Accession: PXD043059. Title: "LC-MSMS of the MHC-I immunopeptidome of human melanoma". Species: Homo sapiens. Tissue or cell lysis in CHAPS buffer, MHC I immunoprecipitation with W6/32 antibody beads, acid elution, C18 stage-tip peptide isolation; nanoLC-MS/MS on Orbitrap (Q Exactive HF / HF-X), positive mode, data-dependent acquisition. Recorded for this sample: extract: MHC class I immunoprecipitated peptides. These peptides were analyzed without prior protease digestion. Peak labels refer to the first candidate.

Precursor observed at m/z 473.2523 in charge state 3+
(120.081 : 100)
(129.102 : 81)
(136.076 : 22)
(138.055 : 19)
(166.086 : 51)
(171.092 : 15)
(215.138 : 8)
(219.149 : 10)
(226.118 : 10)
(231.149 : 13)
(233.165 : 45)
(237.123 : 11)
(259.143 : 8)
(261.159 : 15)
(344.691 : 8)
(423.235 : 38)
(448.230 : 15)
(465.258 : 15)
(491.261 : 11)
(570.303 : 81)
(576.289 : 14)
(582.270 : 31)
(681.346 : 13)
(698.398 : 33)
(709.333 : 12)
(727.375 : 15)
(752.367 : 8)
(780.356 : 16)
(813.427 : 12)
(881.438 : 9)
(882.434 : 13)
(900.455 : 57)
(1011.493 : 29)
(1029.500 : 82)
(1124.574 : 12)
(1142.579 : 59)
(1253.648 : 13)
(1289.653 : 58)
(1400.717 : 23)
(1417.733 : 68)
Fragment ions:
- y1 +F, 166.09
- y3 +TR, 423.24
- y4 +F, 570.30
- y5 +K, 698.40
- y6 +D, 813.43
- y7 +S, 900.46
- y8 +E, 1029.50
- y9 +I, 1142.58
- y10 +F, 1289.65
- y8-H2O, 1011.49
- y9-H2O, 1124.57
- b2-NH3, 259.14
- internal FI-CO, 233.17
- internal FI, 261.16
- imm. F, 120.08
Match: KFIESDKFTRF (confidence 0.99)
Chemical formula: C67H100N16O18
Calculated monoisotopic mass: 1416.7402 Da
Mass error: -3.6 ppm
Bonds covered: 9 of 10
Protein match: Beta-adrenergic receptor kinase 1 (GRK2, P25098)
Residues: 164-174
Taxon: Homo sapiens
Stretches of unproven order: T9-R10